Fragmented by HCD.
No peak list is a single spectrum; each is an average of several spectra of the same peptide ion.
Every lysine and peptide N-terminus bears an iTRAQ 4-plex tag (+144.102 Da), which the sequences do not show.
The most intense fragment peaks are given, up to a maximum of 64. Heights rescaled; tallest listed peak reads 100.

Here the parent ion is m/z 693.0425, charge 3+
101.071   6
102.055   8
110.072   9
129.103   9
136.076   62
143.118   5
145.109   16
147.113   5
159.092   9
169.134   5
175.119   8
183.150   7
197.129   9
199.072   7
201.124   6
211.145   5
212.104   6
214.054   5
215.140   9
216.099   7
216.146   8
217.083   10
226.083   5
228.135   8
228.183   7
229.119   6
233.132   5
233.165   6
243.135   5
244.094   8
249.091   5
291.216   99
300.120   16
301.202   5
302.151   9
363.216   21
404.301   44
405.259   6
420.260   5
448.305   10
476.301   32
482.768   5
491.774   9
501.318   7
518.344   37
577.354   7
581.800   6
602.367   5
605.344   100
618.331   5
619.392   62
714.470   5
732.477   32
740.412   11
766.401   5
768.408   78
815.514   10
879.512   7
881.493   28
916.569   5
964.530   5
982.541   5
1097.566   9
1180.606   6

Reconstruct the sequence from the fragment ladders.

Given a precursor m/z of 693.0425 and a charge of 3+, the neutral mass equals 2076.106 Da.

From the C-terminus, the y series, with water plus one proton (19.018) as its origin:
y1 291.216: +272.198 = K(+144.10)
y2 404.301: +113.085 = L/I
y3 518.344: +114.043 = N
y4 619.392: +101.048 = T
y5 732.477: +113.085 = L/I
y6 879.512: +147.035 = M(+15.99)
Final y -> MH+: 1197.60 = a gap of unknown composition

The b series goes from the N-terminus, and its starting value is a proton (1.007):
b1 216.146: +215.139 = A with the terminal +144.10
b2 363.216: +147.070 = F
b3 476.301: +113.085 = L/I
b4 605.344: +129.043 = E
b5 768.408: +163.064 = Y
b6 881.493: +113.085 = L/I
b7 982.541: +101.048 = T
b8 1097.566: +115.025 = D

Given the precursor mass, the b ion at 1097.566 and the y ion at 879.512 break bonds that are 101.04 apart: T

The match is the peptide AFLEYLTDTM[Oxidation]LTNLK. Its calculated mass is 2076.106 Da. Note that the steps do not separate L from I.

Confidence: very strong
Fragment annotation: E immonium = 102.055, Y immonium = 136.076, intact tag = 145.109, int LT-H2O = 197.129, int TD-H2O = 199.072, int LT = 215.140, int TN = 216.099, b1 = 216.146, int TD = 217.083, int NL = 228.135, int LE = 243.135, int TM[Oxidation] = 249.091, y1 = 291.216, b2 = 363.216, y2 = 404.301, a3 = 448.305, b3 = 476.301, y3-NH3 = 501.318, y3 = 518.344, a4 = 577.354, y4-NH3 = 602.367, b4 = 605.344, y4 = 619.392, y5-H2O = 714.470, y5 = 732.477, a5 = 740.412, b5 = 768.408, y6-CH4SO = 815.514, y6 = 879.512, b6 = 881.493, y7-CH4SO = 916.569, b7-H2O = 964.530, b7 = 982.541, b8 = 1097.566, b9-H2O = 1180.606